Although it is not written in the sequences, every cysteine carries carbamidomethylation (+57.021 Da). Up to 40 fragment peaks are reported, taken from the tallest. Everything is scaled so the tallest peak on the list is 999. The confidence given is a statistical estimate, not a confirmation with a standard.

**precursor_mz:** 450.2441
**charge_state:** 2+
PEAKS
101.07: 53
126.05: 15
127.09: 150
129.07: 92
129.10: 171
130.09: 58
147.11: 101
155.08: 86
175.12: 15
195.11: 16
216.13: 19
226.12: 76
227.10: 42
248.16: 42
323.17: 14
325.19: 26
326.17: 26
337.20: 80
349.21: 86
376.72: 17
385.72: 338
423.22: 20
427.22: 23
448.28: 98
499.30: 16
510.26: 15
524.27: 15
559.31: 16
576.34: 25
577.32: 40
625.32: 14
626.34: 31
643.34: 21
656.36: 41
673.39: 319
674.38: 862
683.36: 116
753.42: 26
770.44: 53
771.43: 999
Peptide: AGPPQ[Deamidated]VTTK
Assignment confidence: 60%
Close rivals: AGPPQVTTK picked at isotope +1 [20%]; none of these [20%]
Observed mass: 898.474 Da
What each peak is, assuming the first:
| m/z | ion |
|---|---|
| 147.11 | y1 |
| 248.16 | y2 |
| 349.21 | y3 |
| 448.28 | y4 |
| 577.32 | y5 |
| 674.38 | y6 |
| 771.43 | y7 |
| 129.07 | b2 |
| 226.12 | b3 |
| 323.17 | b4 |
| 129.10 | y1-H2O |
| 130.09 | y1-NH3 |
| 559.31 | y5-H2O |
| 656.36 | y6-H2O |
| 753.42 | y7-H2O |
| 101.07 | a2 |
| 127.09 | GP-CO internal |
| 155.08 | GP internal |
| 195.11 | PP internal |
| 227.10 | PQ[Deamidated] internal |
| 326.17 | PQ[Deamidated]V internal |
| 423.22 | PPQ[Deamidated]V internal |
| 427.22 | PQ[Deamidated]VT internal |
| 524.27 | PPQ[Deamidated]VT internal |
| 625.32 | PPQ[Deamidated]VTT internal |

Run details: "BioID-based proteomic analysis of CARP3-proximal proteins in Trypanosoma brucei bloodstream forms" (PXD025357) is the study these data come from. Organism(s): Trypanosoma brucei. The protease here was trypsin. The spectra were recorded on Q Exactive. Multiply charged fragments may be listed at their singly charged m/z, since the data were charge-deconvoluted.